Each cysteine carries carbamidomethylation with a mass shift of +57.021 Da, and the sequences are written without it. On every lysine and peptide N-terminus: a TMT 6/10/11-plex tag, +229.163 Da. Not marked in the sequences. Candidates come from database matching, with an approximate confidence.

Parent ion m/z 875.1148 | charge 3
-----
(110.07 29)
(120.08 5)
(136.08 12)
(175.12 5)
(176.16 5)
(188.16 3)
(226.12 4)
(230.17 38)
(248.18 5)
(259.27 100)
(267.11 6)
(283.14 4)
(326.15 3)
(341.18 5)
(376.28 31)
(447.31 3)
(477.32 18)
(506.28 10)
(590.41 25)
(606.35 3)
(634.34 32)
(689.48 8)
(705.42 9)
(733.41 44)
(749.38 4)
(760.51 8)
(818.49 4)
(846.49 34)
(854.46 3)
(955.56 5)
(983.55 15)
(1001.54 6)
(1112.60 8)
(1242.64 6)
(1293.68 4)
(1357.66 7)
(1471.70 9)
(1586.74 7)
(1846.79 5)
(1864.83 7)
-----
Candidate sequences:
#1 FEQVLHEEDDNYDAVLTK (0.99)
Modified residues: only the fixed ones
Precursor mass error: +0.3 ppm
Species: Bacillus subtilis
Observed mass: 2622.323 Da
Order not shown by the fragments: F1-E2, E8-D10, N11-D13
Assignments: 376.28 y1, 477.32 y2, 590.41 y3, 689.48 y4, 760.51 y5, 506.28 b2, 634.34 b3, 733.41 b4, 846.49 b5, 983.55 b6, 1112.60 b7, 1471.70 b10, 1846.79 b13-NH3, 705.42 a4, 955.56 a6, 267.11 int(HE), 110.07 imm(H), 120.08 imm(F), 136.08 imm(Y), 230.17 tag ion

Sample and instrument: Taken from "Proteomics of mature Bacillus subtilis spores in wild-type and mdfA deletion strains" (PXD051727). Sample from Bacillus subtilis PY79. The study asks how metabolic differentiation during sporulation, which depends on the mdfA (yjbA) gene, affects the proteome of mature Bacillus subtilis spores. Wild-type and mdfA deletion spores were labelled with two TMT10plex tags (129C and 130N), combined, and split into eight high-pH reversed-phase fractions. The sample: strain: PY79; material: mature spores; extract: high pH reversed-phase peptide fraction; fraction: 2. The protease here was trypsin. Data were collected on Orbitrap Fusion.